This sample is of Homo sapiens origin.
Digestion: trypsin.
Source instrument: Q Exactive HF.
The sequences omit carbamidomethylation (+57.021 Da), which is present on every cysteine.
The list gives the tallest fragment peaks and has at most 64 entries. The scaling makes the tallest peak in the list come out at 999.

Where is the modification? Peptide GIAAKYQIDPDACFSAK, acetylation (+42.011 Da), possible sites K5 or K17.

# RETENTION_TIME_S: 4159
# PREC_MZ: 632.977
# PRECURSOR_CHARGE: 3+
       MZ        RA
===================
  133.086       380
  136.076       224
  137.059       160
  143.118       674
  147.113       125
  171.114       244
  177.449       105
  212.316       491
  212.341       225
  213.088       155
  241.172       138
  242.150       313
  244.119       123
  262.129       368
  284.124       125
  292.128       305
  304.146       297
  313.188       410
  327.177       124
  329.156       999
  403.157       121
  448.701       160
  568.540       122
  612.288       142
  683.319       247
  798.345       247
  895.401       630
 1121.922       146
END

K5 accounts for y6 at 683.319, y7 at 798.345 and y8 at 895.401, which K17 cannot do. K5 bears the modification, and the peptide is GIAAK[Acetyl]YQIDPDACFSAK.

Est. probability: 99%
Annotated peaks:
  136.076 immonium Y
  143.118 a2
  147.113 y1
  171.114 b2
  213.088 int(DP)
  242.150 b3
  284.124 int(PDA)
  292.128 int(YQ)
  313.188 b4
  612.288 y5
  683.319 y6
  798.345 y7
  895.401 y8